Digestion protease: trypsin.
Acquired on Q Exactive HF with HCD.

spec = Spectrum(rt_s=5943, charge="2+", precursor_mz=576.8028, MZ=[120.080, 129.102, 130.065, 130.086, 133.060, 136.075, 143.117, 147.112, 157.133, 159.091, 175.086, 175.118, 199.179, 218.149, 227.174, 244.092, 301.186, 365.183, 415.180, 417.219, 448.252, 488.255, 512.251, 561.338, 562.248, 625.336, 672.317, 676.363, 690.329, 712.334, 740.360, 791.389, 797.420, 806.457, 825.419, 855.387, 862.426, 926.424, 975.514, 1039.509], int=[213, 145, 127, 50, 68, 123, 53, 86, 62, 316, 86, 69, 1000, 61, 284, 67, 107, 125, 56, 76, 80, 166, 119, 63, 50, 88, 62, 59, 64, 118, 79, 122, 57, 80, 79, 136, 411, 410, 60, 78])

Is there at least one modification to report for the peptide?
Affirmative: oxidation on M8.

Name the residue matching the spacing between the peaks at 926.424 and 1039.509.
The step is 113.085; leucine or isoleucine (L/I) has residue mass 113.084 and matches it.

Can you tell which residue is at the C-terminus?
Residue: lysine (K).

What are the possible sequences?
LLADDLFM(+15.99)AK
Estimated confidence: firm

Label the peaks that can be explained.
147.112 (y_1+), 218.149 (y_2+), 365.183 (y_3+), 512.251 (y_4+), 625.336 (y_5+), 740.360 (y_6+), 855.387 (y_7+), 926.424 (y_8+), 1039.509 (y_9+), 227.174 (b_2+), 129.102 (y_1-H2O+), 130.086 (y_1-NH3+), 301.186 (y_3-CH4SO+), 448.252 (y_4-CH4SO+), 561.338 (y_5-CH4SO+), 676.363 (y_6-CH4SO+), 791.389 (y_7-CH4SO+), 862.426 (y_8-CH4SO+), 975.514 (y_9-CH4SO+), 199.179 (a_2+), 415.180 (internal LADD), 120.080 (imm F)

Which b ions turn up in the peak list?
b2.